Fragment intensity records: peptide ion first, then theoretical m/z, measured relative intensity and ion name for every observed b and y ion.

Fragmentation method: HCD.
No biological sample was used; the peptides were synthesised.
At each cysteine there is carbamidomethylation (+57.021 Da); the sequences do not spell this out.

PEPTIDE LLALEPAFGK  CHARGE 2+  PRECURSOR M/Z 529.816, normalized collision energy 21
832.456|100 "y_8"
227.175|68 "b_2"
298.213|25 "b_3"
519.293|24 "y_5"
761.419|23 "y_7"
648.335|21 "y_6"
473.274|9 "y_9^2"
540.339|7 "b_5"
411.297|7 "b_4"
416.732|7 "y_8^2"
945.540|6 "y_9"
204.134|3 "y_2"
351.203|1 "y_3"
855.497|1 "b_8"
147.113|1 "y_1"
381.213|1 "y_7^2"

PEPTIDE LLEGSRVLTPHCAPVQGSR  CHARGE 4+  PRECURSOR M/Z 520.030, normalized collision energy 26
617.648|100 "y_17^3"
655.343|38 "y_18^3"
643.352|12 "y_6"
574.634|12 "y_16^3"
227.175|10 "b_2"
717.880|5 "b_13^2"
447.231|5 "y_4"
605.293|5 "y_11^2"
874.420|4 "y_8"
714.389|4 "y_7"
319.172|4 "y_3"
554.769|3 "y_10^2"
322.180|2 "y_6^2"
478.922|2 "b_13^3"
815.940|2 "b_15^2"
546.299|1 "y_5"
661.835|1 "y_12^2"
682.361|1 "b_12^2"
506.243|1 "y_9^2"
437.714|1 "y_8^2"
356.218|1 "b_3"
511.273|1 "b_14^3"
455.243|1 "b_12^3"
602.346|1 "b_11^2"
861.447|1 "y_16^2"
224.119|1 "y_4^2"
175.119|1 "y_1"
555.627|1 "y_15^3"
1011.479|1 "y_9"
969.573|1 "b_9"
868.525|1 "b_8"
357.698|1 "y_7^2"
711.370|1 "y_13^2"
766.406|1 "b_14^2"

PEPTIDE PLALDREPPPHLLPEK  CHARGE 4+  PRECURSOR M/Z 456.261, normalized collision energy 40
446.748|100 "b_8^2"
373.208|92 "y_3"
398.222|67 "b_7^2"
147.113|37 "y_1"
495.274|34 "b_9^2"
211.144|32 "b_2"
486.292|21 "y_4"
795.436|16 "b_7"
276.155|15 "y_2"
408.556|12 "b_11^3"
612.330|11 "b_11^2"
282.181|10 "b_3"
599.376|7 "y_5"
833.488|6 "y_7"
543.801|6 "b_10^2"
465.774|5 "y_8^2"
892.489|5 "b_8"
736.435|4 "y_6"
333.700|4 "b_6^2"
446.251|3 "b_12^3"
417.248|3 "y_7^2"
368.721|3 "y_6^2"
343.203|2 "y_9^3"
930.541|2 "y_8"
510.292|2 "b_5"
395.265|2 "b_4"
806.446|2 "y_14^2"
438.251|2 "y_11^3"
537.967|1 "y_14^3"
187.108|1 "y_3^2"
1027.594|1 "y_9"
714.386|1 "y_12^2"
668.872|1 "b_12^2"
770.928|1 "y_13^2"
989.541|1 "b_9"